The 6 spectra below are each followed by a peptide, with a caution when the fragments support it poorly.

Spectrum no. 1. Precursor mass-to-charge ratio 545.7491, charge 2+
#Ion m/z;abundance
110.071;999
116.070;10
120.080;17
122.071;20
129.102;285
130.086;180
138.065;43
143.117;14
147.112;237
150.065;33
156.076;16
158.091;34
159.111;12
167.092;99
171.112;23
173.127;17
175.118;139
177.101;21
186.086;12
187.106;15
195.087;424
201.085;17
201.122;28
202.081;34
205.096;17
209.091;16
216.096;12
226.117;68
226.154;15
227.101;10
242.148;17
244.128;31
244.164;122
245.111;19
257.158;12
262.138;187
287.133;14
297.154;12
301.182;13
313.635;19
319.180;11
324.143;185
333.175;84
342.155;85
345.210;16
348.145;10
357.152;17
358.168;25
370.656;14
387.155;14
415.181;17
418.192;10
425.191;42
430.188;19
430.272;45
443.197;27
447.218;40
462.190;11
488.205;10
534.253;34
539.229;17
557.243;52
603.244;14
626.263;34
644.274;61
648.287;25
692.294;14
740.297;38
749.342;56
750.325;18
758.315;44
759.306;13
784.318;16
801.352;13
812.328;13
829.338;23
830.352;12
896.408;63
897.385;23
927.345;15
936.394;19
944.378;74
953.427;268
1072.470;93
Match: HGFTNSNADK
Posterior probability: 0.75
Runners-up: something else (0.25)
Labelled peaks: Imm-H at 110.071 | Imm-F at 120.080 | y1-H2O at 129.102 | y1-NH3 at 130.086 | y1 at 147.112 | internal NA-CO at 158.091 | a2 at 167.092 | internal GF-CO at 177.101 | internal NA at 186.086 | b2 at 195.087 | internal NS at 202.081 | internal GF at 205.096 | internal TN at 216.096 | y2-H2O at 244.128 | y2-NH3 at 245.111 | y2 at 262.138 | b6-H2O²⁺ at 313.635 | b3-H2O at 324.143 | y3 at 333.175 | b3 at 342.155 | b7-H2O²⁺ at 370.656 | b8²⁺ at 415.181 | b4-H2O at 425.191 | y4-NH3 at 430.188 | b4 at 443.197 | y4 at 447.218 | y5 at 534.253 | b5-H2O at 539.229 | b5 at 557.243 | b6-H2O at 626.263 | b6 at 644.274 | y6 at 648.287 | y7 at 749.342 | b7 at 758.315 | b8-NH3 at 812.328 | y8 at 896.408 | b9-NH3 at 927.345 | y9-NH3 at 936.394 | b9 at 944.378 | y9 at 953.427

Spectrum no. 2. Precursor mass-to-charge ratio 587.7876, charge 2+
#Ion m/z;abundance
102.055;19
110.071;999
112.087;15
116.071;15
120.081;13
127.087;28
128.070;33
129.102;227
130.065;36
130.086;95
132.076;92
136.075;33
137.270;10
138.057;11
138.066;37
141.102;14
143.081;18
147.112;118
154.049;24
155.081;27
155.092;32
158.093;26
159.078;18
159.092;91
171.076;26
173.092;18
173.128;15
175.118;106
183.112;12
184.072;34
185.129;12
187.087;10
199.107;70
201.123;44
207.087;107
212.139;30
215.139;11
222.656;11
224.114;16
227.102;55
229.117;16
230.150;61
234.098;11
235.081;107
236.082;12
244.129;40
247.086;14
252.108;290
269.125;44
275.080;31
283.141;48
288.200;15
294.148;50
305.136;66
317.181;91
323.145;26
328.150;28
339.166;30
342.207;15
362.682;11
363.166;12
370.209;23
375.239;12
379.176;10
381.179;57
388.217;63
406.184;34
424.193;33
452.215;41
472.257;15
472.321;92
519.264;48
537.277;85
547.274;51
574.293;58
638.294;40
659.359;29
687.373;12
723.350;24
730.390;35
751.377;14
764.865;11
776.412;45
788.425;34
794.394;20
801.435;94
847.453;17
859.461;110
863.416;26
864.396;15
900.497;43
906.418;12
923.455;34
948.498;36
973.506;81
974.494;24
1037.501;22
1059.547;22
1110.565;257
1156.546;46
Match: HNATLWASM[+15.9949]K
Posterior probability: 0.99
Modified residues: oxidation on M9
Labelled peaks: Imm-H at 110.071 | y1-H2O at 129.102 | y1-NH3 at 130.086 | y1 at 147.112 | internal AT-H2O at 155.081 | Imm-W at 159.092 | internal AT at 173.092 | internal TL at 215.139 | a2 at 224.114 | y2-CH4SO at 230.150 | b2-H2O at 234.098 | b2-NH3 at 235.081 | b2 at 252.108 | y2 at 294.148 | b3-H2O at 305.136 | y3-CH4SO at 317.181 | b3 at 323.145 | y3-H2O at 363.166 | y3 at 381.179 | y4-CH4SO at 388.217 | b4-H2O at 406.184 | b4 at 424.193 | y4 at 452.215 | b5 at 537.277 | y5-CH4SO at 574.293 | y5 at 638.294 | b6 at 723.350 | y6 at 751.377 | y7-CH4SO at 788.425 | b7 at 794.394 | y8-CH4SO at 859.461 | b8-H2O at 863.416 | b8-NH3 at 864.396 | y8 at 923.455 | y9-CH4SO at 973.506 | y9 at 1037.501

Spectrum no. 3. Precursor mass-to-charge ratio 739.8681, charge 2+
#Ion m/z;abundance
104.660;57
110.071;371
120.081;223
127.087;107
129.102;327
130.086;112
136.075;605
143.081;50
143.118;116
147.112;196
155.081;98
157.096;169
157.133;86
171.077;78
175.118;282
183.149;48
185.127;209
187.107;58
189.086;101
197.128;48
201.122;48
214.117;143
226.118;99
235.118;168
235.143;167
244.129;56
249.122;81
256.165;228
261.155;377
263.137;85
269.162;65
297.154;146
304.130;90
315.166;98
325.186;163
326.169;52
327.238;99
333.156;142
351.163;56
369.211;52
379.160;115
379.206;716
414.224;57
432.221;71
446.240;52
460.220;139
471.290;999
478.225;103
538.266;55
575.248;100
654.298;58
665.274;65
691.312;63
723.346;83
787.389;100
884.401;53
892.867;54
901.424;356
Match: VGGTYVNSNDPLNK selected as M+1
Posterior probability: 0.99
Modified residues: none
Labelled peaks: a2 at 129.102 | y1-NH3 at 130.086 | Imm-Y at 136.075 | y1 at 147.112 | b2 at 157.096 | b3 at 214.117 | internal YV-CO at 235.143 | y2-NH3 at 244.129 | y2 at 261.155 | internal YV at 263.137 | b4-H2O at 297.154 | b4 at 315.166 | internal PLN at 325.186 | internal DPL at 326.169 | internal GGTY at 379.160 | b5-H2O at 460.220 | y4 at 471.290 | b5 at 478.225 | y7 at 787.389 | y8-NH3 at 884.401 | y8 at 901.424

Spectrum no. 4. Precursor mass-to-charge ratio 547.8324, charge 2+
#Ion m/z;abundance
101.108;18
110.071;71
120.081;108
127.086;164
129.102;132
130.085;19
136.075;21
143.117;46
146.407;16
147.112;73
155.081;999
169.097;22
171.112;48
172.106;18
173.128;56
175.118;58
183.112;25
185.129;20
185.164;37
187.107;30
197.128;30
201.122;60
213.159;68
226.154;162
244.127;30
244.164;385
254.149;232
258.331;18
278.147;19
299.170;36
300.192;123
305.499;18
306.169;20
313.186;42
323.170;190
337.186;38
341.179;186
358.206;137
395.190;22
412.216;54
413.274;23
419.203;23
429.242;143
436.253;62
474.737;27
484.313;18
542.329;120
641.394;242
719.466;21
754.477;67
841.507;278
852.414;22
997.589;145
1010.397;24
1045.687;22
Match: PGVSIVIANPK
Posterior probability: 0.99
Modified residues: none
Labelled peaks: Imm-K at 101.108 | a2 at 127.086 | y1-H2O at 129.102 | y1-NH3 at 130.085 | y1 at 147.112 | b2 at 155.081 | internal VS-H2O at 169.097 | internal SI-CO at 173.128 | internal SI-H2O at 183.112 | internal IA at 185.129 | internal IV-CO at 185.164 | internal VS at 187.107 | internal SI at 201.122 | internal IV at 213.159 | a3 at 226.154 | internal GVS at 244.127 | y2 at 244.164 | b3 at 254.149 | internal IAN at 299.170 | internal VSI at 300.192 | a4 at 313.186 | b4-H2O at 323.170 | b4 at 341.179 | y3 at 358.206 | y4-NH3 at 412.216 | internal SIVI at 413.274 | y4 at 429.242 | b5-H2O at 436.253 | y5 at 542.329 | y6 at 641.394 | y7 at 754.477 | y8 at 841.507 | y10 at 997.589

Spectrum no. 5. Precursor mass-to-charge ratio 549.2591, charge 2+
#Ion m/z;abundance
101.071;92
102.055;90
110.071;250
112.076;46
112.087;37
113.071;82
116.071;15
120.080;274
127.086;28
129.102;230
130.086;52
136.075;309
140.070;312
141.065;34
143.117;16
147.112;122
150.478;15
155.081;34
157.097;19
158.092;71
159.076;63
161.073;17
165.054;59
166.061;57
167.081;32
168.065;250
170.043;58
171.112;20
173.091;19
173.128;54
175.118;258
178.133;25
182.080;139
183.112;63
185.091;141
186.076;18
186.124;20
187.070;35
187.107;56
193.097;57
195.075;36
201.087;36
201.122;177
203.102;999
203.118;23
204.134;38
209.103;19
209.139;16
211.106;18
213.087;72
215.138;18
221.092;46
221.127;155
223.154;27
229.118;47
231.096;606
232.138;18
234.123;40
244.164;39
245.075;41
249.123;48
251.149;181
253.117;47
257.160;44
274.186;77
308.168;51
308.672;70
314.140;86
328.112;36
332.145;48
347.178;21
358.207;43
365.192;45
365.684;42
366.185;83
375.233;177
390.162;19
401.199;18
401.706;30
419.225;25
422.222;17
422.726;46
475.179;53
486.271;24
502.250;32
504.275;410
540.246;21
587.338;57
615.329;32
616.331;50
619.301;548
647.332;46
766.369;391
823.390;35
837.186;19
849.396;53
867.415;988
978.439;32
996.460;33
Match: TETFN[+0.9840]ETVR
Posterior probability: 0.99
Modified residues: deamidation on N5
Labelled peaks: Imm-E at 102.055 | Imm-R-NH3 at 112.087 | Imm-F at 120.080 | y1-NH3 at 158.092 | internal TV-CO at 173.128 | y1 at 175.118 | internal TV-H2O at 183.112 | internal TV at 201.122 | a2 at 203.102 | b2-H2O at 213.087 | internal TF-CO at 221.127 | b2 at 231.096 | internal N[+0.9840]E at 245.075 | internal TF at 249.123 | y2-NH3 at 257.160 | y2 at 274.186 | b3 at 332.145 | y3-NH3 at 358.207 | y3 at 375.233 | y4 at 504.275 | prec-H2O²⁺ at 540.246 | y5 at 619.301 | y6 at 766.369 | y7 at 867.415 | y8-H2O at 978.439 | y8 at 996.460

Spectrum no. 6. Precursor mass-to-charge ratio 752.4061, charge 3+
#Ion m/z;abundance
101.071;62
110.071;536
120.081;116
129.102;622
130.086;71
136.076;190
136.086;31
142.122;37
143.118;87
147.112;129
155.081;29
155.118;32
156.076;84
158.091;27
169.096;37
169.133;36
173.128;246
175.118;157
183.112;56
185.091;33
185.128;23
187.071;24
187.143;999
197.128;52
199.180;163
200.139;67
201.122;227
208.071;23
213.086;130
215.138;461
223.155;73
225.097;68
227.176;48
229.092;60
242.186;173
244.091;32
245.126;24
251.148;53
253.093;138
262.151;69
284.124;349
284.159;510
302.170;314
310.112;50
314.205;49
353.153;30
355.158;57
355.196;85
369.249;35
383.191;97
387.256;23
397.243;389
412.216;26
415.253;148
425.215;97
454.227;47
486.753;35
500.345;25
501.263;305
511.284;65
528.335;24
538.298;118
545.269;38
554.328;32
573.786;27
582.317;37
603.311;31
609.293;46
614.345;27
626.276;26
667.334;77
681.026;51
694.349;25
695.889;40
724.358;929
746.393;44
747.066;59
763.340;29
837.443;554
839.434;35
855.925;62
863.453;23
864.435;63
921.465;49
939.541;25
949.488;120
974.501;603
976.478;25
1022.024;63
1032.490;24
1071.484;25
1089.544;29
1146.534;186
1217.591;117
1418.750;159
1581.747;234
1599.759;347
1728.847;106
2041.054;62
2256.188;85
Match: TLSIIKPDAVAGN[+0.9840]HIGEIYSR
Posterior probability: 0.99
Modified residues: deamidation on N13
Labelled peaks: Imm-H at 110.071 | Imm-Y at 136.076 | y1-NH3 at 158.091 | internal LS-CO at 173.128 | y1 at 175.118 | internal LS-H2O at 183.112 | internal PD-CO at 185.091 | internal DA at 187.071 | a2 at 187.143 | b2-H2O at 197.128 | internal II-CO at 199.180 | internal LS at 201.122 | internal PD at 213.086 | b2 at 215.138 | internal HI-CO at 223.155 | internal N[+0.9840]H-CO at 225.097 | internal II at 227.176 | internal IK at 242.186 | internal AGN[+0.9840] at 244.091 | y2-NH3 at 245.126 | internal HI at 251.148 | internal N[+0.9840]H at 253.093 | y2 at 262.151 | internal PDA at 284.124 | b3-H2O at 284.159 | b3 at 302.170 | internal GN[+0.9840]H at 310.112 | internal LSI at 314.205 | internal PDAV at 383.191 | a4 at 387.256 | b4-H2O at 397.243 | internal KPDA at 412.216 | b4 at 415.253 | y3 at 425.215 | internal PDAVA at 454.227 | a5 at 500.345 | b5 at 528.335 | y4 at 538.298 | y9²⁺ at 545.269 | y10²⁺ at 573.786 | y11²⁺ at 609.293 | y5 at 667.334 | y19³⁺ at 681.026 | y13²⁺ at 694.349 | y6 at 724.358 | prec-H2O³⁺ at 746.393 | y7 at 837.443 | y16-NH3²⁺ at 855.925 | y16²⁺ at 864.435 | b9 at 939.541 | y8 at 974.501 | y9 at 1089.544 | y10 at 1146.534 | y11 at 1217.591 | b14 at 1418.750 | y15-H2O at 1581.747 | y15 at 1599.759 | y19 at 2041.054

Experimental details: Proteins were cut into peptides with trypsin. What were the spectra measured on? Q Exactive. Fragment peaks have been charge-reduced to 1+ wherever their charge could be determined.